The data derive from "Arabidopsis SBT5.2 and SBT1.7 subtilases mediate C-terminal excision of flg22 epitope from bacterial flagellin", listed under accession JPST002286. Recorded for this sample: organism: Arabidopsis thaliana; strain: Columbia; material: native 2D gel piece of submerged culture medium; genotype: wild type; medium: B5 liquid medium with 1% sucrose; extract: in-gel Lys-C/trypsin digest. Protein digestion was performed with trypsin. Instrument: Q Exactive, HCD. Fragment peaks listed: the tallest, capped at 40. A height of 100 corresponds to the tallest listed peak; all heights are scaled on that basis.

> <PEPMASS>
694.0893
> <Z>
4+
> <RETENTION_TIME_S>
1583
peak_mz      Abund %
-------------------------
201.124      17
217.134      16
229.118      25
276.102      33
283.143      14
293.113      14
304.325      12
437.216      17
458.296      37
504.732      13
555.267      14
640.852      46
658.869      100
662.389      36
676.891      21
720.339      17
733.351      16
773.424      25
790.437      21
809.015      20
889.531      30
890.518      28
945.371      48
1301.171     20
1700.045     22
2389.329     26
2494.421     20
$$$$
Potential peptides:
1. IDASEETNREFATQYEVQGFPTIK (60%)
2. anything else (40%)
Observed mass: 2772.328 Da
Fragment ions:
* 201.124 = a2
* 229.118 = b2
* 458.296 = y4
* 662.389 = y6
* 773.424 = y7-NH3
* 790.437 = y7
* 889.531 = y8